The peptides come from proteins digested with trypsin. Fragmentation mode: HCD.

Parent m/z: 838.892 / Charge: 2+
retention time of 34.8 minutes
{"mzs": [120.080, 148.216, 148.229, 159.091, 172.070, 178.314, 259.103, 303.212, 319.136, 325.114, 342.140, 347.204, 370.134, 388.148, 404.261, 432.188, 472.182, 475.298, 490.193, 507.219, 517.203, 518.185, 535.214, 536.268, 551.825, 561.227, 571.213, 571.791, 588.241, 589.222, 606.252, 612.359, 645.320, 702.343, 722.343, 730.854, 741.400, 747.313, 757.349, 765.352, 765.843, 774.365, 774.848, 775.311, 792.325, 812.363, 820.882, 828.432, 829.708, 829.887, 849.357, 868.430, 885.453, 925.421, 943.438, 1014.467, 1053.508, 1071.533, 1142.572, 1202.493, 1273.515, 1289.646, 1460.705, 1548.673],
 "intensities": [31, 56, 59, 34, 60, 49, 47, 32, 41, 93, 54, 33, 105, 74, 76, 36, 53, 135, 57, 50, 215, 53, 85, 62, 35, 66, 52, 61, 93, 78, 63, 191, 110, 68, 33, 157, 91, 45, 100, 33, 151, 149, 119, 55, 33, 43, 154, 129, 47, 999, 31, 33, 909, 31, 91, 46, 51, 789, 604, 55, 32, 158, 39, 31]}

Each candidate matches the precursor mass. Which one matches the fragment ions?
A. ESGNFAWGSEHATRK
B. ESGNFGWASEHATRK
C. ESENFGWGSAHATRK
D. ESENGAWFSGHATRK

Which one? A, ESGNFAWGSEHATRK. Number of matched b and y ions: 25 for A, 20 for B, 10 for C and 10 for D.

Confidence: almost certain
Assignments: 120.080 [F immonium]; 159.091 [W immonium]; 172.070 [GN internal]; 259.103 [SGN internal]; 303.212 [y2]; 370.134 [b4-H2O]; 388.148 [b4]; 404.261 [y3]; 475.298 [y4]; 507.219 [a5]; 517.203 [b5-H2O]; 518.185 [b5-NH3]; 535.214 [b5]; 536.268 [y9 2+]; 571.791 [y10 2+]; 588.241 [b6-H2O]; 589.222 [b6-NH3]; 606.252 [b6]; 612.359 [y5]; 645.320 [y11 2+]; 702.343 [y12 2+]; 722.343 [y13-NH3 2+]; 730.854 [y13 2+]; 741.400 [y6]; 765.843 [b14 2+]; 774.365 [y14 2+]; 775.311 [b7-NH3]; 792.325 [b7]; 828.432 [y7]; 829.887 [parent-H2O 2+]; 849.357 [b8]; 868.430 [y8-NH3]; 885.453 [y8]; 1053.508 [y9-H2O]; 1071.533 [y9]; 1142.572 [y10]; 1202.493 [b11]; 1273.515 [b12]; 1289.646 [y11]; 1460.705 [y13]